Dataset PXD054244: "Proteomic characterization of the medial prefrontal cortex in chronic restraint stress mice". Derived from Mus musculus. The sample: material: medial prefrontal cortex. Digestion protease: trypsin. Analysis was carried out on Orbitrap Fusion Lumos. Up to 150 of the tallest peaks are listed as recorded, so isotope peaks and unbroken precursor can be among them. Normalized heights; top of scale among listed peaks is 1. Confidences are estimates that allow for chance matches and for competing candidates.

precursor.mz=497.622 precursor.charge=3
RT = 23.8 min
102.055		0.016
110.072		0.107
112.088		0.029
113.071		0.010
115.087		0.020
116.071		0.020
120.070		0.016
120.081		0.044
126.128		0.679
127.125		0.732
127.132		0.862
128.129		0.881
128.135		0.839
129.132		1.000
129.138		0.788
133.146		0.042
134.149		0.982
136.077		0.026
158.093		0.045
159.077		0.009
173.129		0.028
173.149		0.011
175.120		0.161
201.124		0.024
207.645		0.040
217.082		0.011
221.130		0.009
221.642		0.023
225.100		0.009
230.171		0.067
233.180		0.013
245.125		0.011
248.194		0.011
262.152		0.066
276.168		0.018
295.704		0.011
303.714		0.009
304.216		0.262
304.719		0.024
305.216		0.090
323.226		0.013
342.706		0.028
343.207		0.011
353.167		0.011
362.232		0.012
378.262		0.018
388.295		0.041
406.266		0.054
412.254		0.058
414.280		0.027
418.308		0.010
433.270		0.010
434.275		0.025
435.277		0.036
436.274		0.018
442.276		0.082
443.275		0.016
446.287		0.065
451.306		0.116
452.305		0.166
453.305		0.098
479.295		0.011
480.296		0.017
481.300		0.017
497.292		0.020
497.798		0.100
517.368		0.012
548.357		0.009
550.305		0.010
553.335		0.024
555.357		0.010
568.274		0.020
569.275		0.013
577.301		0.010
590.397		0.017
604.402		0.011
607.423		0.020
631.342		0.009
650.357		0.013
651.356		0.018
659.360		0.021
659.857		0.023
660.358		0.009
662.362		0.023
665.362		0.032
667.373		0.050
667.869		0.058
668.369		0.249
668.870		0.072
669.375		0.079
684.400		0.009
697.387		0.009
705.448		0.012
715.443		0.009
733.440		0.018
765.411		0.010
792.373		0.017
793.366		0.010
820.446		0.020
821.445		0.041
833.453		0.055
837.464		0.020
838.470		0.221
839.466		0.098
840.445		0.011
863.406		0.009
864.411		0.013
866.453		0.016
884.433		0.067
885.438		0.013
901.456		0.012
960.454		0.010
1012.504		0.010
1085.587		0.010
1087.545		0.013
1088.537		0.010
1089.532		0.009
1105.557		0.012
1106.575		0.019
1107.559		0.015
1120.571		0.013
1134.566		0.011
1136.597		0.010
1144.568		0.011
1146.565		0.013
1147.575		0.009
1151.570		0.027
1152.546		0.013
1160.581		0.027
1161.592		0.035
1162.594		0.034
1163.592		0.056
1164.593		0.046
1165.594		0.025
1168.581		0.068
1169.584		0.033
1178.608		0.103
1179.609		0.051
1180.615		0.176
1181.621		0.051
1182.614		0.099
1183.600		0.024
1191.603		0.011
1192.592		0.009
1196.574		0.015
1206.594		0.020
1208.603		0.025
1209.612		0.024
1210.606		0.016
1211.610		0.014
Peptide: (+304.21)-TFDTDK(+304.21)R, 90%
Mods: a TMTpro tag on the N-terminus and a TMTpro tag on K6
Formula: C53[13C]14H109N13[15N]4O20
Intensity explained: 68%
Backbone bonds with an ion: 5 of 6
Source protein: Cxx1c protein (Rtl8c, Q9D6I0)
Protein positions: 56-62
Measured neutral mass: 1489.844 Da
Labelled peaks:
112.088  imm(R-NH3)
120.081  imm(F)
126.128  reporter ion
127.125  reporter ion
127.132  reporter ion
128.129  reporter ion
128.135  reporter ion
129.132  reporter ion
129.138  reporter ion
133.146  reporter ion
134.149  reporter ion
158.093  y(1)-NH3
175.120  y(1)
295.704  y(2)-NH3++
304.216  y(2)++
304.719  y(2)++ isotope
305.216  intact tag
406.266  b(1)
412.254  y(4)++
553.335  b(2)
590.397  y(2)-NH3
607.423  y(2)
650.357  b(3)-H2O
668.369  b(3)
669.375  b(3) isotope
884.433  b(5)
885.438  b(5) isotope
1085.587  y(6)